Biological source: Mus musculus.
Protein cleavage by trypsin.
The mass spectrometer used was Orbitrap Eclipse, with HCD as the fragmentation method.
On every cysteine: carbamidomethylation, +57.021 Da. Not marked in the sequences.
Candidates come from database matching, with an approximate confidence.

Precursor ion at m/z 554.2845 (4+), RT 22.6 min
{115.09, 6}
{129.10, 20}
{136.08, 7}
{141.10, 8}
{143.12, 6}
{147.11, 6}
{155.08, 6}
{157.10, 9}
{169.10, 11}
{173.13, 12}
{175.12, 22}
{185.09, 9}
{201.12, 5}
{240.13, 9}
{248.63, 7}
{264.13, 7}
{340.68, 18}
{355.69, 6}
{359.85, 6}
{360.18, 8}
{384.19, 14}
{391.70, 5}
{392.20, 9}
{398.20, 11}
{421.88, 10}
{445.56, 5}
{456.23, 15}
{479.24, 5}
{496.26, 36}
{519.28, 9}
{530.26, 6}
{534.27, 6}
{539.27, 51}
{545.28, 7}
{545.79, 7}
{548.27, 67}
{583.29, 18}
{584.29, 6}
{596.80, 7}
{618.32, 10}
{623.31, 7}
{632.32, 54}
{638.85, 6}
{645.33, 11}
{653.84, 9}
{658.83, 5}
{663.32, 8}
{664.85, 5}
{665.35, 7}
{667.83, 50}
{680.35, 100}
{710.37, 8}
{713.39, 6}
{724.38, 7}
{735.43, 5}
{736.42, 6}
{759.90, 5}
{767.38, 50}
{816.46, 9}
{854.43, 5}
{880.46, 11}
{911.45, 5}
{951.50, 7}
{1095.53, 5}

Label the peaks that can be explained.
175.12  y1 +R
496.26  y4 +PSH
248.63  y4++
583.29  y5 +S
680.35  y6 +P
340.68  y6++
767.38  y7 +S
384.19  y7++
880.46  y8 +L
951.50  y9 +A
710.37  b6
355.69  b6++
854.43  b8 +GS
911.45  b9 +G
456.23  b9++
1095.53  b11 +PS
548.27  b11++
596.80  b12++ +P
398.20  b12+++
632.32  b13++ +A
421.88  b13+++
667.83  b14++ +A
445.56  b14+++
724.38  b15++ +L
479.24  y4-NH3
663.32  y6-NH3
539.27  b11-H2O++
623.31  b13-H2O++
658.83  b14-H2O++
141.10  internal PA-CO
155.08  internal GP
157.10  internal PS-CO
169.10  internal PA
173.13  internal LS-CO
185.09  internal PS
201.12  internal LS
240.13  internal PAA

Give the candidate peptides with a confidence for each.
RKPCPAGSGPSPAALSPSPSHR 99%

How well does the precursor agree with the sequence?
A theoretical m/z of 554.2854 puts the error at -1.6 ppm.

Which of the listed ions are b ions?
b6, b8, b9, b11, b12, b13, b14 and b15.

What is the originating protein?
MICAL-like protein 2 (Micall2, Q3TN34), residues 751 to 772.

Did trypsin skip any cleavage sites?
The chain stayed uncut after R1, which makes 1.